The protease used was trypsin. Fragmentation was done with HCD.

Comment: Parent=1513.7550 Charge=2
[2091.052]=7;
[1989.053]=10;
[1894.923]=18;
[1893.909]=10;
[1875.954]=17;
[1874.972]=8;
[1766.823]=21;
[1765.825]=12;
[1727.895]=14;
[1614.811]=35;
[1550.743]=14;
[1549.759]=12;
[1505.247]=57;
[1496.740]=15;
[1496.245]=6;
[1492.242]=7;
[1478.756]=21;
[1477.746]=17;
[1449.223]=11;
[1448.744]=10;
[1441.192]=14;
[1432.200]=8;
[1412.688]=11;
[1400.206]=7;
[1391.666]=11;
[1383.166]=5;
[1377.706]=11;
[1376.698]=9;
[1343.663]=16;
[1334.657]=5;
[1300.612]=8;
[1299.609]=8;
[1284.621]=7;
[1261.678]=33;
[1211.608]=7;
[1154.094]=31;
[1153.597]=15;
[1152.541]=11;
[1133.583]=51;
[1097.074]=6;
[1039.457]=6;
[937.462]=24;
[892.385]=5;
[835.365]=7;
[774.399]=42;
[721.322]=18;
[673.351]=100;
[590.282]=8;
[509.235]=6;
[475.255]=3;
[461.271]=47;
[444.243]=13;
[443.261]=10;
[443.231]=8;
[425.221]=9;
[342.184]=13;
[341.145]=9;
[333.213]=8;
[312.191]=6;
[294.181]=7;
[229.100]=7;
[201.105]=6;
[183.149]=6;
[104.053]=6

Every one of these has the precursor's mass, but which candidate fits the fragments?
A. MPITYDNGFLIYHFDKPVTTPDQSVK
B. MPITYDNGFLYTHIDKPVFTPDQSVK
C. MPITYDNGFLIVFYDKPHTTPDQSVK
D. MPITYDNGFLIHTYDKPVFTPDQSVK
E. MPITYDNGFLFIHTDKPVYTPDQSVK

Answer E: MPITYDNGFLFIHTDKPVYTPDQSVK.

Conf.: firm, 99%
Annotated peaks: imm M at 104.053, a2+ at 201.105, b2+ at 229.100, int(PIT-H2O) at 294.181, int(PIT) at 312.191, y3+ at 333.213, int(PDQ) at 341.145, b3+ at 342.184, b4-H2O+ at 425.221, b4+ at 443.231, y4-H2O+ at 443.261, y4-NH3+ at 444.243, y4+ at 461.271, int(PITY) at 475.255, int(PITYD) at 590.282, y6+ at 673.351, b6+ at 721.322, y7+ at 774.399, b7+ at 835.365, b8+ at 892.385, y8+ at 937.462, b9+ at 1039.457, y10+ at 1133.583, b10+ at 1152.541, y20++ at 1153.597, y20++ 13C at 1154.094, y11+ at 1261.678, b11+ at 1299.609, b11+ 13C at 1300.612, y23-NH3++ at 1334.657, y12+ at 1376.698, y12+ 13C at 1377.706, b12+ at 1412.688, y13+ at 1477.746, y13+ 13C at 1478.756, parent-NH3++ at 1505.247, b13+ at 1549.759, y14+ at 1614.811, y15+ at 1727.895, b15+ at 1765.825, b15+ 13C at 1766.823, y16+ at 1874.972, b16+ at 1893.909, b16+ 13C at 1894.923